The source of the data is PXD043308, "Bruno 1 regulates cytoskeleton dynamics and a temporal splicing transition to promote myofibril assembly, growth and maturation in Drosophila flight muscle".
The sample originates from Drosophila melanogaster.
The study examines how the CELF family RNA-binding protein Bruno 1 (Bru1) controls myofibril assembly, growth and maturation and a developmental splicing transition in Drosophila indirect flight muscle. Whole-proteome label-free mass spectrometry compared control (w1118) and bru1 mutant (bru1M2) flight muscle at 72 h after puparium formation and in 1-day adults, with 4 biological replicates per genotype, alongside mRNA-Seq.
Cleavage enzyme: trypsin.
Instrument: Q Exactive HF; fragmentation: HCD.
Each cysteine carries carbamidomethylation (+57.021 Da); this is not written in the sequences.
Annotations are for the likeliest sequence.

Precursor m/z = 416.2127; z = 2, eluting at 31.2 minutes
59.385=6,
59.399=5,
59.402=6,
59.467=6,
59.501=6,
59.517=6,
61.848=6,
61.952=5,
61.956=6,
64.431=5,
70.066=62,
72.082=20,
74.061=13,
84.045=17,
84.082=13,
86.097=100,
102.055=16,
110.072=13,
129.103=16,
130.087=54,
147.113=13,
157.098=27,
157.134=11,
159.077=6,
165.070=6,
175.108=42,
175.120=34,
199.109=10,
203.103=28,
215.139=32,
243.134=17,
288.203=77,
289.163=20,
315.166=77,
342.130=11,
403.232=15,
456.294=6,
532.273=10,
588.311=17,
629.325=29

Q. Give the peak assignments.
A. 175.120 = y1+, 288.203 = y2+, 403.232 = y3+, 532.273 = y4+, 629.325 = y5+, 315.166 = y5++, 203.103 = b2+, 74.061 = a1+, 175.108 = a2+, 199.109 = int(TP), 342.130 = int(PED), 70.066 = immonium P, 84.045 = immonium E-H2O, 86.097 = immonium L/I, 102.055 = immonium E

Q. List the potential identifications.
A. TTPEDLR 0.99